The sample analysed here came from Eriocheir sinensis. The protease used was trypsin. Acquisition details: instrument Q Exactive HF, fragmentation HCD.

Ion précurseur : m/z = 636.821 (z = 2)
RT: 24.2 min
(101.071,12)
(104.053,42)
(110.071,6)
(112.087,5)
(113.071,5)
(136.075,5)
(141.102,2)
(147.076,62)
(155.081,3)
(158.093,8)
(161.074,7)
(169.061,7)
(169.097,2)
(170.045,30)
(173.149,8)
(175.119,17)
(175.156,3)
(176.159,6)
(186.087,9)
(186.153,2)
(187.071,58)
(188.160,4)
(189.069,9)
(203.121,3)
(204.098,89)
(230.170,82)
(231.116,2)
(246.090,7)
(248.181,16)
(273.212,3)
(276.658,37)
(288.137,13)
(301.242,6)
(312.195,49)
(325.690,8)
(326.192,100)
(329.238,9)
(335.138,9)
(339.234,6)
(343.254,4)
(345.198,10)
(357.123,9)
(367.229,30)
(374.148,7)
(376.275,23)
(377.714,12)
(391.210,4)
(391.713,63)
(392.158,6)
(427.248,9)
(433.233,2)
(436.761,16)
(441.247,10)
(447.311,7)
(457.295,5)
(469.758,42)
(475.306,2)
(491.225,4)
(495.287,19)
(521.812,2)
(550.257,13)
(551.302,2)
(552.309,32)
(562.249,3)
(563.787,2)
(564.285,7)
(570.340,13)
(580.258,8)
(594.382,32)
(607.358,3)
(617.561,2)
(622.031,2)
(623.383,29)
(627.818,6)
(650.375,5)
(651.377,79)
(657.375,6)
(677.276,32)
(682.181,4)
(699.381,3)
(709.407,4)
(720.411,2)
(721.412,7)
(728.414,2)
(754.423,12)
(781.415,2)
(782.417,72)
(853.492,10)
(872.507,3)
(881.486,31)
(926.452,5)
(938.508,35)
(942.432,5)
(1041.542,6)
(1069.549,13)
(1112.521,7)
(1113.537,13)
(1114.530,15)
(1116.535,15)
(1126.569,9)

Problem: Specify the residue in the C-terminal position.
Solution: Glutamine, Q.

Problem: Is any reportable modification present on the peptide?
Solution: Yes, the following: a TMT 6/10/11-plex tag on the N-terminus.

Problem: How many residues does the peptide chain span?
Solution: It contains 10 residues.

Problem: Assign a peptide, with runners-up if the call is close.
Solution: [TMT6plex]-HQGVMVGMGQ, secure

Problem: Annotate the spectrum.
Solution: 101.071 imm. Q, 104.053 imm. M, 110.071 imm. H, 147.076 y1, 161.074 internal-GM-CO, 186.087 y2-H2O, 187.071 y2-NH3, 189.069 internal-GM, 203.121 internal-VM-CO, 204.098 y2, 230.170 tag ion, 231.116 internal-VM, 246.090 internal-GMG, 288.137 internal-GVM, 335.138 y3, 339.234 a1, 367.229 b1, 374.148 y4-H2O, 391.713 b5++, 392.158 y4, 441.247 b6++, 469.758 b7++, 491.225 y5, 495.287 b2, 552.309 b3, 563.787 b9++, 623.383 a4, 627.818 precursor-H2O++, 651.377 b4, 754.423 a5, 782.417 b5, 853.492 a6, 881.486 b6, 938.508 b7, 1069.549 b8, 1126.569 b9

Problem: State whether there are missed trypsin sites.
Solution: There are none.

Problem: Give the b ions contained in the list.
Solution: b1, b2, b3, b4, b5, b6, b7, b8 and b9.

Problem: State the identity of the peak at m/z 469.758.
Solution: m/z 469.758 is identified as b7++, representing the first 7 residues (HQGVMVG), charge 2+.